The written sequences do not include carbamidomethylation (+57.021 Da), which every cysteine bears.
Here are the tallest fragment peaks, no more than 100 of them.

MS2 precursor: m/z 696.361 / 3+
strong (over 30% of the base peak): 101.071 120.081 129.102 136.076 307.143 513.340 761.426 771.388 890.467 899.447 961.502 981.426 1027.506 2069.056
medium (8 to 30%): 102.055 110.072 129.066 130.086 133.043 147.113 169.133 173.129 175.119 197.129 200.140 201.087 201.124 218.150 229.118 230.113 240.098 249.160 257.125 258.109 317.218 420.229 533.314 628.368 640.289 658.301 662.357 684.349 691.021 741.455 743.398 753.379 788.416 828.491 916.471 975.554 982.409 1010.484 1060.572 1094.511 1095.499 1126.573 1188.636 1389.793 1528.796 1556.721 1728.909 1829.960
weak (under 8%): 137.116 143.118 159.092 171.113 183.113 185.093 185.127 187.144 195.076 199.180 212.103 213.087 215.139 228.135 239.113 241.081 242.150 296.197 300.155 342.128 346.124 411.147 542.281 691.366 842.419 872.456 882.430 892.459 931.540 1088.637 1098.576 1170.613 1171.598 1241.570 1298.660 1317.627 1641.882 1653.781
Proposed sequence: QETSLTSHDLFSIDPVVAK - secure, 99%
Molecular formula: C92H147N23O32
Calculated monoisotopic mass: 2086.0582 Da
Bond coverage: 13 of 18
Protein: E3 ubiquitin-protein ligase (TRIP12, A0A8V0ZV74)
Protein positions: 1802-1820
Protein's organism: Gallus gallus
Measured neutral mass: 2086.061 Da
Residues whose order the peaks leave open: Q1-E2, T6-D9, P15-V16
What each peak is:
101.071	a1
102.055	imm. E
110.072	imm. H
120.081	imm. F
129.102	y1-H2O
130.086	y1-NH3
147.113	y1
200.140	y2-H2O
201.124	y2-NH3
218.150	y2
230.113	a2
240.098	b2-H2O
241.081	b2-NH3
258.109	b2
296.197	internal PVV
317.218	y3
342.128	b3-NH3
513.340	y5
628.368	y6
662.357	y12-NH3²⁺
741.455	y7
828.491	y8
975.554	y9
981.426	b9-H2O
982.409	b9-NH3
1088.637	y10
1094.511	b10-H2O
1095.499	b10-NH3
1241.570	b11-H2O
1528.796	y14
1556.721	b14-H2O
1641.882	y15
1653.781	b15-H2O
1728.909	y16
1829.960	y17
Probably mixed in: SPKDETLQQVAEVELLCK, 3+, precursor 696.36. Ions: b2 185.093, y2 307.143, y3 420.229, y4 533.314, b6 658.301, y6 761.426, b7 771.388, y7 890.467, b8 899.447, y8 961.502, b9 1027.506, y9 1060.572, b10 1126.573, y10 1188.636

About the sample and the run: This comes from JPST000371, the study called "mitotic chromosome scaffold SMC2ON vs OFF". The sample under study is from Gallus gallus. Sample conditions: material: mitotic chromosome scaffold; silac mix: SMC2 on versus SMC2 off. Protease used: trypsin. Data acquired on LTQ Orbitrap Velos.